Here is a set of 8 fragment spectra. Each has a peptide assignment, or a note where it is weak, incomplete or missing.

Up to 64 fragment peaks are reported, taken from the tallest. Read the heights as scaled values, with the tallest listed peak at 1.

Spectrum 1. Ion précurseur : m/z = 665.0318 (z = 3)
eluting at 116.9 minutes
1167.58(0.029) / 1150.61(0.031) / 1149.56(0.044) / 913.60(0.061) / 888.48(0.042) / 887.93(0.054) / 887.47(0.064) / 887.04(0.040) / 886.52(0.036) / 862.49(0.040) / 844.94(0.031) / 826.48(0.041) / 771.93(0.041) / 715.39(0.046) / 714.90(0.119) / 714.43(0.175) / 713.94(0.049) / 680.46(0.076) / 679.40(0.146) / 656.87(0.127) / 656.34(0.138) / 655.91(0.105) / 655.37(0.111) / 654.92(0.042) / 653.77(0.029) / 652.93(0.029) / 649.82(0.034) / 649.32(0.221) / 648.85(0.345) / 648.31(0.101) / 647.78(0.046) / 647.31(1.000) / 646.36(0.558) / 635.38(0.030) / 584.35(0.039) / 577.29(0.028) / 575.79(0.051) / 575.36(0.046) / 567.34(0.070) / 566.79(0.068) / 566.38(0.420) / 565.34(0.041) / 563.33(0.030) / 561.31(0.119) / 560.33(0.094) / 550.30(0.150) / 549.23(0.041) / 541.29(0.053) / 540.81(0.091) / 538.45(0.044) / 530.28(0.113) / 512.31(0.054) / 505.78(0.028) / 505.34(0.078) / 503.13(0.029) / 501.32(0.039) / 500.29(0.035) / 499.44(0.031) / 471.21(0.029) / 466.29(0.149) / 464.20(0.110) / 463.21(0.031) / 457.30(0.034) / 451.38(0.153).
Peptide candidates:
1. (itraq8)-SLNN(deam)QFASFIDK(itraq8) (confidence 35%)
2. (itraq8)-SLN(deam)NQFASFIDK(itraq8) (confidence 30%)
3. (itraq8)-SLNNQ(deam)FASFIDK(itraq8) (confidence 25%)
The peaks do not settle the modification site.
Explained peaks, assuming the first: y1 = 451.38; b7^2+ = 540.81; y2 = 566.38; b8^2+ = 584.35; b9-H2O^2+ = 648.85; y3 = 679.40; y3 isotope = 680.46; b10^2+ = 714.43; b11^2+ = 771.93; y4 = 826.48; b5 = 862.49; y5 = 913.60; b8-H2O = 1149.56; b8 = 1167.58

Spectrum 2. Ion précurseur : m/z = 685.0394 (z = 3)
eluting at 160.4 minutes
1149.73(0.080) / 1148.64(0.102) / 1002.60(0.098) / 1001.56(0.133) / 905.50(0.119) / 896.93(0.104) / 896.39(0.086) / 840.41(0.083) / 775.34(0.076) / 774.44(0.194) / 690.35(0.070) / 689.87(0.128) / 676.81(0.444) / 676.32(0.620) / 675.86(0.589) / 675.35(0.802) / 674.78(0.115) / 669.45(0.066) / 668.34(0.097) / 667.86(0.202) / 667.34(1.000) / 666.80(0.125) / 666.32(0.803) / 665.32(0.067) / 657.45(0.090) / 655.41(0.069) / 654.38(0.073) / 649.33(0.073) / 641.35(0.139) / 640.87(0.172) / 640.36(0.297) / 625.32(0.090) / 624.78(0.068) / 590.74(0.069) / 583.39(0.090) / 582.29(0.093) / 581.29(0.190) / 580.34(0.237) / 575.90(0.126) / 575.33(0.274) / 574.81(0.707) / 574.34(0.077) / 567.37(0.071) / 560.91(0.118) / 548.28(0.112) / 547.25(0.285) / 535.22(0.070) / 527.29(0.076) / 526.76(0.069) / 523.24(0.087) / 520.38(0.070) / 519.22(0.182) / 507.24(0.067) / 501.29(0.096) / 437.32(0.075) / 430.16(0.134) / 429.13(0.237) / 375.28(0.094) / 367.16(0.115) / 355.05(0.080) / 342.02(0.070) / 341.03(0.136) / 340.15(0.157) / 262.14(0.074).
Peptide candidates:
1. (itraq8)-IVGDLAQFMVQN(deam)GLSR (confidence 95%)
Mods: an iTRAQ 8-plex tag on the N-terminus and deamidation on N12 | Mass error: -0.8 ppm
Explained peaks: y2 = 262.14; y3 = 375.28; b6^2+ = 437.32; y9^2+ = 526.76; y5 = 547.25; y5 isotope = 548.28; b3 = 574.34; b8^2+ = 574.81; y10^2+ = 590.74; b9^2+ = 640.36; y6 = 675.35; b10^2+ = 689.87; y7 = 774.44; y7 isotope = 775.34; b13^2+ = 840.41; b14^2+ = 896.39; y8 = 905.50; b7 = 1001.56; b7 isotope = 1002.60; b8 = 1148.64; b8 isotope = 1149.73

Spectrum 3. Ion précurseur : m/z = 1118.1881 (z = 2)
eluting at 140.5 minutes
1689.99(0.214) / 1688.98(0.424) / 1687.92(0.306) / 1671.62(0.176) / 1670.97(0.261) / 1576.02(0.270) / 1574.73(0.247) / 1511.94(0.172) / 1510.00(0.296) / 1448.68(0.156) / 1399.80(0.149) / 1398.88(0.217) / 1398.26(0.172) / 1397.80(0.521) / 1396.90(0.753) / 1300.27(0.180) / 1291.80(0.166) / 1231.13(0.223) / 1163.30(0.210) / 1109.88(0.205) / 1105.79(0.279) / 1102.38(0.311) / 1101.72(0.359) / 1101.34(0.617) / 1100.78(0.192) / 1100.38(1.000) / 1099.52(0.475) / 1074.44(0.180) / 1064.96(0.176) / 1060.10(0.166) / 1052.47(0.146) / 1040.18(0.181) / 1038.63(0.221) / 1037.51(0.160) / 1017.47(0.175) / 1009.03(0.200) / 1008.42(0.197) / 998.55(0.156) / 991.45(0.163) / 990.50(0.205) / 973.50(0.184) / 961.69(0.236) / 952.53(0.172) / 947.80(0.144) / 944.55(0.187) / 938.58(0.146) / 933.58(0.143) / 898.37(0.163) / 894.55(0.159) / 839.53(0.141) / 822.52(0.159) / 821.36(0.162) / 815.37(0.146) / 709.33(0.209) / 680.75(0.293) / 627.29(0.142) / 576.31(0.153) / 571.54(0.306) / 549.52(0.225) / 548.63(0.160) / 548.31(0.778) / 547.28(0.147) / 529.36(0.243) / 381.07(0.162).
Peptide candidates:
1. VTIAQGGVLPNIQAVLLPK(itraq8) (confidence 99%)
Mods: an iTRAQ 8-plex tag on K19 | Mass error: -2.3 ppm
Explained peaks: y2 = 548.31; b7 = 627.29; b8-NH3 = 709.33; b9-H2O = 821.36; b9 = 839.53; y6 = 944.55; y16^2+ = 961.69; b13 = 1291.80; y10 = 1396.90; y10 isotope = 1397.80; y11 = 1510.00; b16 = 1574.73; b17-NH3 = 1670.97; b17 = 1687.92

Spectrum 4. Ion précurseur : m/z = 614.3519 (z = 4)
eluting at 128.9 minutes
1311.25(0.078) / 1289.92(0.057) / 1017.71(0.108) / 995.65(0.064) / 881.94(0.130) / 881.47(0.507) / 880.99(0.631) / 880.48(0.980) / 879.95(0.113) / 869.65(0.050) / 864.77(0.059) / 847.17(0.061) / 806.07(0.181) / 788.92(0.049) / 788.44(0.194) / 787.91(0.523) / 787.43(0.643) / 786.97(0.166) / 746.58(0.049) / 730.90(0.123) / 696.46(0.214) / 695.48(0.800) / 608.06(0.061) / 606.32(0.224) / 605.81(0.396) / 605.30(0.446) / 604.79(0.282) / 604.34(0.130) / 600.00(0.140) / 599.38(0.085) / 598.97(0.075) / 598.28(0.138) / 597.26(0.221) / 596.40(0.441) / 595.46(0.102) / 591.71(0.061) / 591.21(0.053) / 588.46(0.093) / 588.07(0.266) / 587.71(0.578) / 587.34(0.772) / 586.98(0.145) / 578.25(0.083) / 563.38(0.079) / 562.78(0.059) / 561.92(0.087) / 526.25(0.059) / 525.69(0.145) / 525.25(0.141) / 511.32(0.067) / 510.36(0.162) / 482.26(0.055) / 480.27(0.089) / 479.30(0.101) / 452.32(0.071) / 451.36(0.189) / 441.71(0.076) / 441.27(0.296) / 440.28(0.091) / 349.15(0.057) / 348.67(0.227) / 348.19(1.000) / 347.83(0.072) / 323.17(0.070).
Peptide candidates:
1. (itraq8)-FK(itraq8)EANN(deam)FLWPFK(itraq8) (confidence 55%)
2. (itraq8)-FK(itraq8)EAN(deam)NFLWPFK(itraq8) (confidence 40%)
The peaks do not settle the modification site.
Explained peaks, assuming the first: y3^2+ = 348.19; y4^2+ = 441.27; y1 = 451.36; b5^2+ = 600.00; y3 = 695.48; y3 isotope = 696.46; b7^2+ = 730.90; b8^2+ = 787.43; b9^2+ = 880.48; b3-H2O = 995.65

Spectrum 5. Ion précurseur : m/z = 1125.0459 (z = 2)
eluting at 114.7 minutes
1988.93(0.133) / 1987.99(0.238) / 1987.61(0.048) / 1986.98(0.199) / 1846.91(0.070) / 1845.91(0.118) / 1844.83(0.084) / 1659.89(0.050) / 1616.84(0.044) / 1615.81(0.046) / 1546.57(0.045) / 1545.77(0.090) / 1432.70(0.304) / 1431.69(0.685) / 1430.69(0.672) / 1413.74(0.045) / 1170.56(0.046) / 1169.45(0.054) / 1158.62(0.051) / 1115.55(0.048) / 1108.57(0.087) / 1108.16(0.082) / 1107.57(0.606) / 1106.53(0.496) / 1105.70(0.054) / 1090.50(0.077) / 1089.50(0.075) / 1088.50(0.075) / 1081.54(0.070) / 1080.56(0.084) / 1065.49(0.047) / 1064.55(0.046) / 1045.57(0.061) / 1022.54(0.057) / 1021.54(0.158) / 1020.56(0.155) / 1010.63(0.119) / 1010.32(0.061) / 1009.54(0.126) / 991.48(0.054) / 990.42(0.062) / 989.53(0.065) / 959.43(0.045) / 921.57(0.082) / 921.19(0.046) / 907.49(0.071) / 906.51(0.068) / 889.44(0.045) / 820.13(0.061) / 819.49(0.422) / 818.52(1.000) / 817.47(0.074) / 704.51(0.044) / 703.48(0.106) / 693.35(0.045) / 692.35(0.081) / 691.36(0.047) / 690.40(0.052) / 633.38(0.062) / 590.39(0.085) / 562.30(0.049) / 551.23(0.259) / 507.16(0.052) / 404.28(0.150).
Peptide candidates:
1. (itraq8)-VWLDPNETN(deam)EIANAN(deam)SR (confidence 40%)
2. (itraq8)-VWLDPNETNEIAN(deam)ANSR as its M+1 isotope (confidence 20%)
3. (itraq8)-VWLDPN(deam)ETNEIANAN(deam)SR (confidence 15%)
4. (itraq8)-VWLDPNETN(deam)EIAN(deam)ANSR (confidence 10%)
Explained peaks, assuming the first: b1 = 404.28; y5 = 562.30; b2 = 590.39; y6 = 633.38; b3 = 703.48; b3 isotope = 704.51; b4 = 818.52; b4 isotope = 819.49; b7 = 1158.62; y13-H2O = 1413.74; y13 = 1431.69; y13 isotope = 1432.70; b11 = 1616.84; y16 = 1845.91; y16 isotope = 1846.91; b15 = 1987.99; b15 isotope = 1988.93

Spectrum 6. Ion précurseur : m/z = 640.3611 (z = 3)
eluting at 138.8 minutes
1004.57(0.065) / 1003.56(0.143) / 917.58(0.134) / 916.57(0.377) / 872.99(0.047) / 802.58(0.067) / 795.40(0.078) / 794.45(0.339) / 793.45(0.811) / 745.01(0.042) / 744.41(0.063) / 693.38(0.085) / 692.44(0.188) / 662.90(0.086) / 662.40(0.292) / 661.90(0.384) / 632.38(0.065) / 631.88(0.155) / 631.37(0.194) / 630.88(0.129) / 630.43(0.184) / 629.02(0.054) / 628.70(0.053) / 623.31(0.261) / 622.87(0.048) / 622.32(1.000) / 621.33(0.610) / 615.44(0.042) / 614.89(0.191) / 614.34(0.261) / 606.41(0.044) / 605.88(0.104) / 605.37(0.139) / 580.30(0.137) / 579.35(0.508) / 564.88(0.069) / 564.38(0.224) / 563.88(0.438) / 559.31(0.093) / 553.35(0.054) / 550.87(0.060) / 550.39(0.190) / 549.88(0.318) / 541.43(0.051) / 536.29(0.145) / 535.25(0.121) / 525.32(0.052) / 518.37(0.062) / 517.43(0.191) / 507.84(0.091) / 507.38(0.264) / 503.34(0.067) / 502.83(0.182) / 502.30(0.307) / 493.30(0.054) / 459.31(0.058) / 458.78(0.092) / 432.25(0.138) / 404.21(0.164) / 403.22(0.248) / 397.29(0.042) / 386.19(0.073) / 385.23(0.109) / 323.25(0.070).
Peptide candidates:
1. (itraq8)-LVIN(deam)GNPITIFQER (confidence 90%)
Mods: an iTRAQ 8-plex tag on the N-terminus and deamidation on N4 | Mass error: -11.2 ppm
Explained peaks: y6^2+ = 397.29; y3 = 432.25; y8-H2O^2+ = 493.30; y8^2+ = 502.30; b7^2+ = 507.38; b2 = 517.43; b2 isotope = 518.37; y9-H2O^2+ = 550.39; y9^2+ = 559.31; b8^2+ = 563.88; y4 = 579.35; y4 isotope = 580.30; b9-H2O^2+ = 605.37; b9^2+ = 614.34; b3 = 630.43; b10-H2O^2+ = 661.90; y5 = 692.44; y5 isotope = 693.38; b11^2+ = 744.41; y6 = 793.45; y6 isotope = 794.45; b5 = 802.58; b13^2+ = 872.99; b6 = 916.57; b6 isotope = 917.58; y8 = 1003.56; y8 isotope = 1004.57

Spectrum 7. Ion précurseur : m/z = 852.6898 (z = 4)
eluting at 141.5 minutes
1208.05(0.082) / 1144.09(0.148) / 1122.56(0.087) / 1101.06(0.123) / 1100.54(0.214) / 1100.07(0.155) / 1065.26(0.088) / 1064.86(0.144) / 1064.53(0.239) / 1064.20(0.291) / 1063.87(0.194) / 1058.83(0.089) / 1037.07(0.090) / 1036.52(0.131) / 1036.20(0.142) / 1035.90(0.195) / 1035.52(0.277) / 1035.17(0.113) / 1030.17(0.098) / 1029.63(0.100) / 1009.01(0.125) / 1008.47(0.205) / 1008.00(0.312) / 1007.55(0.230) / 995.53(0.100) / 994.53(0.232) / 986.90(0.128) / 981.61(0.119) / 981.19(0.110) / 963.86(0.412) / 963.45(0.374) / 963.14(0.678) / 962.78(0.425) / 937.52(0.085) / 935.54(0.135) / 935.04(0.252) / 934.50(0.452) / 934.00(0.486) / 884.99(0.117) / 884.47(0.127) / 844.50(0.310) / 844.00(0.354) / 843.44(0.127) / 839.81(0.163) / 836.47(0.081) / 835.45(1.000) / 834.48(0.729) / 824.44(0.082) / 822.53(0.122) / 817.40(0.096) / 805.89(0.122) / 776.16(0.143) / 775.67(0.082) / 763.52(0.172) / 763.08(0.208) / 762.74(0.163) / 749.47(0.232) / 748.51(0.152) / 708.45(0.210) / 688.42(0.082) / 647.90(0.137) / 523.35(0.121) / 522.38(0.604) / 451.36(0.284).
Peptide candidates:
1. (itraq8)-SGPFGQIFRPDNFVFGQSGAGN(deam)NWAK(itraq8) (confidence 65%)
2. (itraq8)-SGPFGQIFRPDN(deam)FVFGQSGAGNNWAK(itraq8) (confidence 15%)
3. (itraq8)-SGPFGQIFRPDNFVFGQSGAGNN(deam)WAK(itraq8) (confidence 5%)
4. (itraq8)-SGPFGQIFRPDNFVFGQ(deam)SGAGNNWAK(itraq8) (confidence 5%)
The peaks do not settle the modification site.
Explained peaks, assuming the first: y1 = 451.36; y2 = 522.38; y2 isotope = 523.35; b9^2+ = 647.90; y3 = 708.45; y4 = 822.53; y20^3+ = 844.50; b13^2+ = 884.47; b14^2+ = 934.00; y5 = 937.52; y6 = 994.53; y6 isotope = 995.53; b15^2+ = 1008.00; b16^2+ = 1036.20; b17^2+ = 1100.07; y8 = 1122.56

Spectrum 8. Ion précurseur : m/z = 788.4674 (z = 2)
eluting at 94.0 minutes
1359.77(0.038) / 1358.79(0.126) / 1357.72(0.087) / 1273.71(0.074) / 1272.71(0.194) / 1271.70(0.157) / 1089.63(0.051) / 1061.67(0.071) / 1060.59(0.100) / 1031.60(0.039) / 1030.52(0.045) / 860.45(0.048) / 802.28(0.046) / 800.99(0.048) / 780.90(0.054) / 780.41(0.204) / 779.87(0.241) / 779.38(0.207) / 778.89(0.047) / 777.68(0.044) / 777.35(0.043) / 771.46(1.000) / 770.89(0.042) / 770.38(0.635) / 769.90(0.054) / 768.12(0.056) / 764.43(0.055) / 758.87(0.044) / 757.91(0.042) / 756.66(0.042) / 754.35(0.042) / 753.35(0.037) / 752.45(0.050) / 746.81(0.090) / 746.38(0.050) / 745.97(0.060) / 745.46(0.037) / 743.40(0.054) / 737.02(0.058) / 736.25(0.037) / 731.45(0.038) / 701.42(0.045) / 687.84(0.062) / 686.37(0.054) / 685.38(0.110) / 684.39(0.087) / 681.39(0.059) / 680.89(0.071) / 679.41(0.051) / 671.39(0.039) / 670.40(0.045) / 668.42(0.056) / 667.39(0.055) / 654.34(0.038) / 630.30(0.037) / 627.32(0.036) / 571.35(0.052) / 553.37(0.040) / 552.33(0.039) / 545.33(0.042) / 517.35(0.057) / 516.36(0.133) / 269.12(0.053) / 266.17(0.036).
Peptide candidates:
1. K(itraq8)LAVNMVPFPR (confidence 55%)
Explained peaks: y4 = 516.36; y4 isotope = 517.35; y6 = 746.38; prec-H2O^2+ = 779.38; y7 = 860.45; y9 = 1030.52; b7 = 1060.59; b7 isotope = 1061.67

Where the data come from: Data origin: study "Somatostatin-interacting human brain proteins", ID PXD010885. Origin (species): Homo sapiens. Affinity capture interactome study identifying human brain proteins that bind somatostatin. Biotinylated SST28, SST14 and a truncated control peptide (SST14Δ7–10) were used as baits on streptavidin beads with frontal lobe extracts from three non-dementia brains; eluates were iTRAQ 8-plex labelled and pooled for relative quantitation. Sample conditions: material: brain frontal lobe extract; clinical group: non-dementia postmortem; extract: streptavidin affinity capture eluate with biotinylated somatostatin peptide baits; mixed baits: SST28, SST14, SST14Δ7–10 control. enzyme=trypsin. Instrument used: Orbitrap Fusion ETD. Fragmentation used: CID. Low-resolution MS/MS; allow 0.5 m/z on fragment masses.